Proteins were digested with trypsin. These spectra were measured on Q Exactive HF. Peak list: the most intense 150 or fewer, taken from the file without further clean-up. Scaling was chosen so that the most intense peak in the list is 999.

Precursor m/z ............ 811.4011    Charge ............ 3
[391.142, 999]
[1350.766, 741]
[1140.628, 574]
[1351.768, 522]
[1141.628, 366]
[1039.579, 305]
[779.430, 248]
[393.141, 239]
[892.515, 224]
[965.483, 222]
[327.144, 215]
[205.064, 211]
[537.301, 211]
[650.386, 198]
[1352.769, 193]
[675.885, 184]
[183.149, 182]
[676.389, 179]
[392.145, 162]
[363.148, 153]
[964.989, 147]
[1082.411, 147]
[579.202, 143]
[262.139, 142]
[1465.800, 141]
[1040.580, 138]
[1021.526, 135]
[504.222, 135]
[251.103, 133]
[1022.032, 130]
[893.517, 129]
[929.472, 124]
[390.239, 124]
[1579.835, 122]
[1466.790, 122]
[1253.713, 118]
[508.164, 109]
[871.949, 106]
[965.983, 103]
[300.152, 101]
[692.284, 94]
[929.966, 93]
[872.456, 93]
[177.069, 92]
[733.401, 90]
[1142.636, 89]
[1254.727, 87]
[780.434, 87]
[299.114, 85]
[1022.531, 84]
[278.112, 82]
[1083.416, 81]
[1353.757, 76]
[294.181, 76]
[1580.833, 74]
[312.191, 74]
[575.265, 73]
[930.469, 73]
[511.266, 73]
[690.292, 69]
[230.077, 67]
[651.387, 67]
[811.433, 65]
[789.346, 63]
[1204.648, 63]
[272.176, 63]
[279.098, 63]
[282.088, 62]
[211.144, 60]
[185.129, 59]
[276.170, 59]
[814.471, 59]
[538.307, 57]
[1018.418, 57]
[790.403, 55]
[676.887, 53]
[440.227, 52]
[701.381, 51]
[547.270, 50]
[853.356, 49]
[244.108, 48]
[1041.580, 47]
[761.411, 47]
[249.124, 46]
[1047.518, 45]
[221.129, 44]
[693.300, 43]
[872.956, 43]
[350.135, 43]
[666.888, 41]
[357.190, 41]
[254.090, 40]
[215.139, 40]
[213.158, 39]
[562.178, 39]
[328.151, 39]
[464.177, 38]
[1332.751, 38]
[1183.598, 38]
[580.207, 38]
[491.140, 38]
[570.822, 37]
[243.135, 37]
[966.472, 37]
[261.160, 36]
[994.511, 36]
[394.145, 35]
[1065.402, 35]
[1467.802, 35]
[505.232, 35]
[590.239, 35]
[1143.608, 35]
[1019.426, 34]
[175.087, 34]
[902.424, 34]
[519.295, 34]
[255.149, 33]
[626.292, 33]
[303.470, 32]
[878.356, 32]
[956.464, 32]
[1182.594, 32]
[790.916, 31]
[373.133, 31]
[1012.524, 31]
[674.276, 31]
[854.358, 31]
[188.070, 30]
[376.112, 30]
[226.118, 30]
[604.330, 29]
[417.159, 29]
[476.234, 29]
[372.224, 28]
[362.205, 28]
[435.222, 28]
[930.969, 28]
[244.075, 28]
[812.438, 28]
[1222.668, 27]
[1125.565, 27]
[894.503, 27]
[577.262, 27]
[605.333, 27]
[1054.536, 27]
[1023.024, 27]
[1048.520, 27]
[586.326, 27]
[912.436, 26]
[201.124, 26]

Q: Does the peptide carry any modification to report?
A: Yes. Mods: oxidation on M1.

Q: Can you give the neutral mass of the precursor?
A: Applying (m/z − 1.00728) × 3 yields 2431.181 Da.

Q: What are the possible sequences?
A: M(ox)GWLADYNDPITFLELFKDK
Probability: 0.99

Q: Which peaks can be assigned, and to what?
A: {"262.139": "y(2) +DK", "390.239": "y(3) +K", "537.301": "y(4) +F", "650.386": "y(5) +L", "779.430": "y(6) +E", "892.515": "y(7) +L", "1039.579": "y(8) +F", "1140.628": "y(9) +T", "570.822": "y(9)^2", "1253.713": "y(10) +I", "1350.766": "y(11) +P", "675.885": "y(11)^2", "1465.800": "y(12) +D", "733.401": "y(12)^2", "1579.835": "y(13) +N", "871.949": "y(14)^2 +Y", "929.472": "y(15)^2 +D", "964.989": "y(16)^2 +A", "1021.526": "y(17)^2 +L", "205.064": "b(2) +M(ox)G", "391.142": "b(3) +W", "504.222": "b(4) +L", "575.265": "b(5) +A", "690.292": "b(6) +D", "853.356": "b(7) +Y", "1082.411": "b(9) +ND", "372.224": "y(3)-H2O", "519.295": "y(4)-H2O", "761.411": "y(6)-H2O", "1332.751": "y(11)-H2O", "666.888": "y(11)-H2O^2", "956.464": "y(16)-NH3^2", "1012.524": "y(17)-H2O^2", "327.144": "b(3)-CH4SO", "373.133": "b(3)-H2O", "440.227": "b(4)-CH4SO", "511.266": "b(5)-CH4SO", "626.292": "b(6)-CH4SO", "1065.402": "b(9)-NH3", "177.069": "a(2)", "363.148": "a(3)", "476.234": "a(4)", "547.270": "a(5)", "183.149": "int(PI-CO)", "185.129": "int(LA)", "211.144": "int(PI)", "215.139": "int(IT)", "221.129": "int(TF-CO)", "230.077": "int(ND)", "243.135": "int(LE)", "244.108": "int(GW)", "249.124": "int(TF)", "251.103": "int(DY-CO)", "261.160": "int(FL)", "276.170": "int(FK)", "278.112": "int(YN)", "279.098": "int(DY)", "294.181": "int(PIT-H2O)", "300.152": "int(LAD)", "312.191": "int(PIT)", "350.135": "int(ADY)", "357.190": "int(GWL)", "362.205": "int(ITF)", "393.141": "int(DYN)", "464.177": "int(ADYN)", "508.164": "int(DYND)", "701.381": "int(PITFLE)", "328.151": "b(3)-CH4SO+i", "392.145": "b(3)+i", "394.145": "int(DYN)+i", "538.307": "y(4)+i", "651.387": "y(5)+i", "676.389": "y(11)^2+i", "676.887": "y(11)^2+2i", "780.434": "y(6)+i", "854.358": "b(7)+i", "872.456": "y(14)^2+i", "872.956": "y(14)^2+2i", "893.517": "y(7)+i", "929.966": "y(15)^2+i", "930.469": "y(15)^2+2i", "930.969": "y(15)^2+3i", "965.483": "y(16)^2+i", "965.983": "y(16)^2+2i", "1022.032": "y(17)^2+i", "1022.531": "y(17)^2+2i", "1040.580": "y(8)+i", "1041.580": "y(8)+2i", "1083.416": "b(9)+i", "1141.628": "y(9)+i", "1142.636": "y(9)+2i", "1254.727": "y(10)+i", "1351.768": "y(11)+i", "1352.769": "y(11)+2i", "1466.790": "y(12)+i", "1467.802": "y(12)+2i", "1580.833": "y(13)+i"}